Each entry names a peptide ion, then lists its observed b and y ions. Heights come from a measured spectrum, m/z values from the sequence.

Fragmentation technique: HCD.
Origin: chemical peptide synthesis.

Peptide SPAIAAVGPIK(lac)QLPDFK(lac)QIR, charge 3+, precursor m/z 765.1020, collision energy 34
175.119 8 y1
185.092 4 b2
256.129 10 b3
288.203 3 y2
369.213 5 b4
416.262 3 y3
440.250 5 b5
488.267 16 y7++
511.287 14 b6
539.319 4 b11++
544.809 1 y8++
603.348 1 b12++
610.356 15 b7
616.378 3 y4
667.377 9 b8
763.446 20 y5
877.514 8 b10
878.473 7 y6
975.526 100 y7
1077.630 3 b11
1088.610 15 y8
1205.689 2 b12
1216.668 10 y9
1416.785 3 y10

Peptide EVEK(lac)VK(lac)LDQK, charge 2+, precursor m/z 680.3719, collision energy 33
147.113 90 y1
229.118 29 b2
275.171 40 y2
390.198 35 y3
429.234 31 b6++
503.282 45 y4
703.398 100 y5
802.467 69 y6
1002.583 25 y7
1131.626 38 y8

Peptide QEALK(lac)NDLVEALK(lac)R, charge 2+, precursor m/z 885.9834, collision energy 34
175.119 20 y1
258.108 23 b2
329.146 33 b3
375.235 10 y2
442.230 10 b4
488.319 11 y3
559.356 24 y4
642.346 2 b5
688.399 37 y5
757.433 1 y12++
787.467 29 y6
900.551 39 y7
1015.578 35 y8
1129.621 100 y9
1329.737 60 y10
1442.821 25 y11
1513.858 28 y12
1642.901 2 y13

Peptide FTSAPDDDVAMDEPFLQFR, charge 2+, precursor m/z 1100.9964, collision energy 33
175.119 60 y1
249.123 29 b2
322.187 30 y2
450.246 25 y3
563.330 16 y4
807.451 100 y6
936.494 62 y7
1051.521 36 y8
1182.561 39 y9
1253.598 63 y10
1352.667 22 y11
1794.800 15 y15

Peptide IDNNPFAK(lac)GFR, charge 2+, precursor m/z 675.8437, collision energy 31
175.119 100 y1
229.118 20 b2
322.187 8 y2
343.161 11 b3
379.209 14 y3
447.745 11 y7++
457.204 9 b4
561.788 1 y9++
579.325 15 y4
650.362 17 y5
797.430 11 y6
894.483 51 y7
972.479 1 b8
1008.526 6 y8
1122.569 3 y9
1176.568 1 b10
1237.596 4 y10

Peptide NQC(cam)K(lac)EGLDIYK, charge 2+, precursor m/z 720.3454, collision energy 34
147.113 52 y1
243.109 70 b2
310.176 100 y2
423.260 33 y3
538.287 49 y4
651.371 12 y5
708.393 94 y6
837.435 79 y7
1037.551 62 y8